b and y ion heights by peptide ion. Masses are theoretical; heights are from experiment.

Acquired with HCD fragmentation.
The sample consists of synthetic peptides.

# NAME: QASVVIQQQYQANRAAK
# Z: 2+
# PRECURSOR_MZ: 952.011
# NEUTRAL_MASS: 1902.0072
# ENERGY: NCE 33
# Ion m/z  Int.  Ion
147.1128  7  y1
200.1030  38  b2
218.1499  4  y2
287.1350  27  b3
289.1870  4  y3
386.2034  34  b4
445.2881  12  y4
485.2718  28  b5
559.3311  22  y5
589.3073  2  y10++
598.3559  7  b6
630.3682  34  y6
653.3365  11  y11++
709.8786  19  y12++
726.4145  4  b7
758.4268  30  y7
759.4128  31  y13++
808.9470  12  y14++
852.4630  25  y15++
878.9581  8  b16++
887.9816  3  y16++
921.4901  48  y8
1049.5487  55  y9
1145.5950  3  b10
1177.6073  76  y10
1305.6658  100  y11
1418.7499  77  y12
1517.8184  30  y13
1703.9187  3  y15
$$$$

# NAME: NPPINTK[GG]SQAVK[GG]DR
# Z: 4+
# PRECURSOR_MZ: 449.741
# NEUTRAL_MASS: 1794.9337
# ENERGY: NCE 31
# Ion m/z  Int.  Ion
175.1190  15  y1
212.1030  10  b2
266.6455  5  y3++
290.1459  22  y2
309.1557  5  b3
316.1797  6  y4++
351.6983  6  y5++
387.2108  2  y8+++
415.7276  2  y6++
420.8933  1  y9+++
422.2398  9  b4
440.2378  3  b7++
459.2436  14  y7++
528.9532  11  y12+++
532.2838  100  y3
536.2827  6  b5
561.3042  7  y13+++
580.3126  9  y8++
630.8364  10  y9++
631.3522  41  y4
637.3304  3  b6
687.8578  5  y10++
702.3893  46  y5
744.3999  3  y11++
792.9263  1  y12++
830.4479  6  y6
917.4799  9  y7
$$$$

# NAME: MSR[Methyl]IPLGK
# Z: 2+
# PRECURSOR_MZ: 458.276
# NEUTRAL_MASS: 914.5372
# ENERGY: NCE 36
# Ion m/z  Int.  Ion
147.1128  55  y1
204.1343  100  y2
219.0798  3  b2
251.6440  16  b4++
300.1703  42  b5++
389.1966  58  b3
414.2711  20  y4
502.2806  83  b4
599.3334  3  b5
712.4174  45  b6
769.4389  38  b7
784.5040  17  y7
$$$$

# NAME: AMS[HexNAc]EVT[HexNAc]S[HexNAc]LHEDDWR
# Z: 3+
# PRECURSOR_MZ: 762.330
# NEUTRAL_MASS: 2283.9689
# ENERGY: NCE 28
# Ion m/z  Int.  Ion
175.1190  4  y1
361.1983  100  y2
476.2252  6  y3
591.2521  6  y4
720.2947  14  y5
721.3073  3  b5
857.3536  31  y6
970.4377  6  y7
1041.9529  6  y12++
1315.5458  35  b7
$$$$

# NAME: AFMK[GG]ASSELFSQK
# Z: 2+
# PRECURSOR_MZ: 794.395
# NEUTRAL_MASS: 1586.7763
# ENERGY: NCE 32
# Ion m/z  Int.  Ion
147.1128  9  y1
219.1128  32  b2
275.1714  8  y2
350.1533  4  b3
362.2034  39  y3
509.2718  25  y4
592.2912  12  b4
619.8224  19  y10++
622.3559  15  y5
663.3283  7  b5
685.3427  23  y11++
750.3604  3  b6
751.3985  8  y6
758.8768  3  y12++
838.4305  21  y7
925.4625  64  y8
966.4349  2  b8
996.4996  100  y9
1079.5190  3  b9
1226.5874  2  b10
1238.6376  25  y10
1369.6780  11  y11
$$$$

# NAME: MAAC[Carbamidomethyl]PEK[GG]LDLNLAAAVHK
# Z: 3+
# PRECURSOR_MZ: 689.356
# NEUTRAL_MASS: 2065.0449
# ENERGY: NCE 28
# Ion m/z  Int.  Ion
147.1128  17  y1
203.0849  22  b2
274.1220  20  b3
284.1717  13  y2
434.1526  17  b4
454.2773  4  y4
468.7849  3  y9++
525.3143  14  y5
531.2054  3  b5
596.3515  36  y6
703.9094  5  y12++
709.4355  14  y7
768.4307  7  y13++
816.9570  100  y14++
823.4785  17  y8
896.9724  20  y15++
932.4909  20  y16++
936.5625  9  y9
968.0095  10  y17++
1051.5895  15  y10
1130.4969  6  b9
$$$$

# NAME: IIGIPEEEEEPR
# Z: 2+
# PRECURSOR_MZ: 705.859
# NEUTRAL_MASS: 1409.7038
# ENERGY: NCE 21
# Ion m/z  Int.  Ion
227.1754  17  b2
272.1717  3  y2
284.1969  35  b3
397.2809  42  b4
507.7224  19  y8++
564.2644  2  y9++
592.7751  2  y10++
649.3171  3  y11++
1014.4374  100  y8
1184.5430  14  y10
$$$$

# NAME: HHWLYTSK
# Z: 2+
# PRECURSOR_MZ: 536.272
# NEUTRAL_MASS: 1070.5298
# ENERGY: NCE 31
# Ion m/z  Int.  Ion
147.1128  78  y1
234.1448  46  y2
275.1251  100  b2
335.1925  31  y3
463.2194  43  b7++
467.7427  91  y7++
498.2558  25  y4
574.2885  23  b4
611.3399  24  y5
737.3518  9  b5
797.4192  92  y6
838.3995  7  b6
925.4315  8  b7
934.4781  35  y7
$$$$

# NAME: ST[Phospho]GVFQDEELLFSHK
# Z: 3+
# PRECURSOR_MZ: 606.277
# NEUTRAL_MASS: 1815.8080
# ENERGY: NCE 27
# Ion m/z  Int.  Ion
147.1128  24  y1
269.0533  7  b2
284.1717  7  y2
371.2037  24  y3
372.7238  17  y6++
437.2451  7  y7++
518.2722  69  y4
623.3091  17  y10++
631.3562  71  y5
696.8433  100  y11++
744.4403  41  y6
746.3776  14  y12++
774.8883  64  y13++
873.4828  32  y7
1117.5524  23  y9
$$$$